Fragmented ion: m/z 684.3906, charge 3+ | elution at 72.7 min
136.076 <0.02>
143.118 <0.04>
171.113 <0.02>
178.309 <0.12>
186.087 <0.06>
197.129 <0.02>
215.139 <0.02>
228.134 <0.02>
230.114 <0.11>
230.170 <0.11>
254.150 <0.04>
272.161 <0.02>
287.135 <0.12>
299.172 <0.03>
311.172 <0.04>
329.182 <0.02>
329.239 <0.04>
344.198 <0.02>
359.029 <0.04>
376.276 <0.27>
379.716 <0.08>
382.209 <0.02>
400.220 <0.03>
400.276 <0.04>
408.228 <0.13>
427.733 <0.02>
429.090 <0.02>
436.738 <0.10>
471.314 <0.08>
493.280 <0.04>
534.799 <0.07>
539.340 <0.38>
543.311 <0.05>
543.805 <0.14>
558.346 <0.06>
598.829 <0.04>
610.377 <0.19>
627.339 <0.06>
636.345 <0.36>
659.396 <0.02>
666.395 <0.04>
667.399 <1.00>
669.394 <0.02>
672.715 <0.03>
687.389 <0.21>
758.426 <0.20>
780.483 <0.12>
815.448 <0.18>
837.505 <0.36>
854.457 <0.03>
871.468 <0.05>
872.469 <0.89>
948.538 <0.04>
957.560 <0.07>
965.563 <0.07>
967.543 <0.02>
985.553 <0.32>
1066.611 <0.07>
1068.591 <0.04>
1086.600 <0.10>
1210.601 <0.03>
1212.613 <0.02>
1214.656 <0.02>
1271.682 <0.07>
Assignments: immonium Y (136.076); internal GI-CO (143.118); internal GI (171.113); internal QG (186.087); internal IT-H2O (197.129); internal IT (215.139); internal GGI (228.134); internal TQ (230.114); whole tag (230.170); internal GIT-H2O (254.150); internal GIT (272.161); internal TQG (287.135); internal QGI (299.172); internal GGIT (329.182); b1 (329.239); y1 (376.276); internal GITQ (400.220); b2 (400.276); b3 (471.314); y2 (539.340); b4 (558.346); y3 (610.377); a5 (659.396); y4 (667.399); b5 (687.389); b6 (758.426); y5 (780.483); b7 (815.448); y6 (837.505); b8-H2O (854.457); b8 (872.469); y7-NH3 (948.538); a9 (957.560); y7 (965.563); b9-H2O (967.543); b9 (985.553); y8 (1066.611); b10-H2O (1068.591); b10 (1086.600); b11 (1214.656); b12 (1271.682)
Best match: (+229.16)-VAASEAGGITQGIGAYK(+229.16)
How sure: confident, 99%
Not ruled out: -
Mods: a TMT 6/10/11-plex tag on the N-terminus and a TMT 6/10/11-plex tag on K17
Chemical formula: C85[13C]8H153N21[15N]2O28
Theoretical neutral mass: 2050.1464 Da
Precursor error: +1.7 ppm
Explained intensity: 78%

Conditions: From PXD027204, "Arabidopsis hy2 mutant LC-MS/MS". In terms of species, the sample is from Arabidopsis thaliana. Experimental condition: strain: Col-4; material: seedlings; genotype: wild type; medium: half-strength Murashige and Skoog, 1% sucrose, agar; fraction: 5. Digested with trypsin. Run on Orbitrap Fusion Lumos, fragmented with HCD.